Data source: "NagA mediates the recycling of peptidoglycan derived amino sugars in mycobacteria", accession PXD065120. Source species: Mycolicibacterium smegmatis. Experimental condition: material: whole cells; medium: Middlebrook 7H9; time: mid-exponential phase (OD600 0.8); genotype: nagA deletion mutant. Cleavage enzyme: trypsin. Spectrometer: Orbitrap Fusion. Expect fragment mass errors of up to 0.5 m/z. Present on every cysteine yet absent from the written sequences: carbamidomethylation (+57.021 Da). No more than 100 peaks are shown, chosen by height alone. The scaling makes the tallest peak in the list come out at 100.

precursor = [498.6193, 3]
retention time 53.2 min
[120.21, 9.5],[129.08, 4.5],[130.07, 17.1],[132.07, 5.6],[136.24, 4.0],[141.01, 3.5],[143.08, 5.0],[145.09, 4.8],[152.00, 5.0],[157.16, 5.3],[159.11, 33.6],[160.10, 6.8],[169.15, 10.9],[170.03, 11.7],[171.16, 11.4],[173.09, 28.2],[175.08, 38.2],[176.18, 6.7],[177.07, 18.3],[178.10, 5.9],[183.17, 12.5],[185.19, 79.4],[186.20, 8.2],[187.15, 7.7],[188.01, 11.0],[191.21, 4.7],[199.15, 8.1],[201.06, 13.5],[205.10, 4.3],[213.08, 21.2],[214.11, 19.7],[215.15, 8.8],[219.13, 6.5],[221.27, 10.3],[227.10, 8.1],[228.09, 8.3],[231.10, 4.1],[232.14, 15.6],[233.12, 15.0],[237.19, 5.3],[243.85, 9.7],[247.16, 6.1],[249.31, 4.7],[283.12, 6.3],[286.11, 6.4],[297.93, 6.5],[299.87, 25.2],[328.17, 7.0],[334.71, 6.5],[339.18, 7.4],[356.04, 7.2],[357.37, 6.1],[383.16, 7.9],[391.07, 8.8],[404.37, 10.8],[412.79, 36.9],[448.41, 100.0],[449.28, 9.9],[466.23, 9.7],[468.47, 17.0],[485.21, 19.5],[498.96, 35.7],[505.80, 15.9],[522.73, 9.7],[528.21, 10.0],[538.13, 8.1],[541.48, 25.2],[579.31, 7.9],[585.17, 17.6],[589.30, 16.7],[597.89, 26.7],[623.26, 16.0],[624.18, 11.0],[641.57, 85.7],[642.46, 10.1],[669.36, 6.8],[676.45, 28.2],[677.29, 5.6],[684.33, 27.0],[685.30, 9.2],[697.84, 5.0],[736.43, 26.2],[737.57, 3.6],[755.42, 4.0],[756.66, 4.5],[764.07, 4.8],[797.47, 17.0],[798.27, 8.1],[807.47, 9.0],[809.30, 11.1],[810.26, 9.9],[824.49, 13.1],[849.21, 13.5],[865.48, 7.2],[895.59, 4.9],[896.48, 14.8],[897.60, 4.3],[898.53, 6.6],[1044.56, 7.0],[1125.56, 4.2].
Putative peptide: VISLADAPEIPGRR, probability 0.99
Modifications: none; Molecular formula: C65H112N20O20; Theoretical neutral mass: 1492.8362 Da; Precursor error: -0.1 ppm; Explained intensity: 35%; Cleavages seen: 9 of 13; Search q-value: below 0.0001; Measured neutral mass: 1492.836 Da; Order not shown by the fragments: D6-A7, P8-E9, P11-R13
Ions assigned:
m/z 175.08: y1 +R
m/z 485.21: y4 +PGR
m/z 824.49: y7 +PEI
m/z 412.79: y7 2+
m/z 505.80: y9 2+ +DA
m/z 541.48: y10 2+ +A
m/z 597.89: y11 2+ +L
m/z 641.57: y12 2+ +S
m/z 697.84: y13 2+ +I
m/z 213.08: b2 +VI
m/z 896.48: b9
m/z 185.19: a2
m/z 448.41: y8 2+ or b9 2+
m/z 897.60: b9 M+1